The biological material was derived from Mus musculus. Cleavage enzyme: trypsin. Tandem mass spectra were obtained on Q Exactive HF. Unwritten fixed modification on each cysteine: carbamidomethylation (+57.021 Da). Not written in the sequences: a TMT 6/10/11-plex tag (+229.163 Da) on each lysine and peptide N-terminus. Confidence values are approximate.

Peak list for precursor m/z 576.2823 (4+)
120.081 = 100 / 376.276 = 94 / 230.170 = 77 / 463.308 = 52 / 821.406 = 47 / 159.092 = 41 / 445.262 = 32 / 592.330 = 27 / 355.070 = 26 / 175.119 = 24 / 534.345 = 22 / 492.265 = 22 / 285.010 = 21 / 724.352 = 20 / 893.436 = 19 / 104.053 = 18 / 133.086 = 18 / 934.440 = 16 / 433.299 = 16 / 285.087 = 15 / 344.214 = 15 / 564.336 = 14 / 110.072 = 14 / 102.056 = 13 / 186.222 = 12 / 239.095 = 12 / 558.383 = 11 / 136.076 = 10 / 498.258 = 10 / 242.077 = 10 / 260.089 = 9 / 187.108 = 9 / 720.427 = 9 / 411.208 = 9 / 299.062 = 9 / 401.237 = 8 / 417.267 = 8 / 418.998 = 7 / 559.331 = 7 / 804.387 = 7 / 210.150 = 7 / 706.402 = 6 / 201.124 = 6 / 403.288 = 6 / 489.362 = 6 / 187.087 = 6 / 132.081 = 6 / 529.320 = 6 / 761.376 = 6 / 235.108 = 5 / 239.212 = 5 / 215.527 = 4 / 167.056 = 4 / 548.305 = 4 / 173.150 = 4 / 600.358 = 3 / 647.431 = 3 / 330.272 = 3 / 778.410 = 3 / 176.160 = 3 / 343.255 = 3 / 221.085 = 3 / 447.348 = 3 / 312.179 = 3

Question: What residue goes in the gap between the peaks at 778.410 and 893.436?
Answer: The gap is 115.026, which matches aspartate (D), residue mass 115.027.

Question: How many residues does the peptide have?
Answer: Length: 17 residues.

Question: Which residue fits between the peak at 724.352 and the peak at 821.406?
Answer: The separation is 97.054, consistent with proline (P) at residue mass 97.053.

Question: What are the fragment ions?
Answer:
| m/z | ion |
|---|---|
| 175.12 | y1 +R |
| 312.18 | y2 +H |
| 498.26 | y3 +W |
| 724.35 | y5 +PE |
| 821.41 | y6 +P |
| 411.21 | y6²⁺ |
| 344.21 | b1 +N |
| 445.26 | b2 +T |
| 592.33 | b3 +F |
| 778.41 | b4 +W |
| 893.44 | b5 +D |
| 804.39 | y6-NH3 |
| 761.38 | b4-NH3 |
| 417.27 | a2 |
| 564.34 | a3 |
| 242.08 | int(DGS-H2O) |
| 260.09 | int(DGS) |
| 102.06 | immonium E |
| 104.05 | immonium M |
| 110.07 | immonium H |
| 120.08 | immonium F |
| 159.09 | immonium W |
| 230.17 | intact tag |

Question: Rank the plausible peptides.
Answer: NTFWDVDGSMVPPEWHR
Probability: 0.99

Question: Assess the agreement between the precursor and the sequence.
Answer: The theoretical m/z is 576.2783, which gives an error of +7.0 ppm.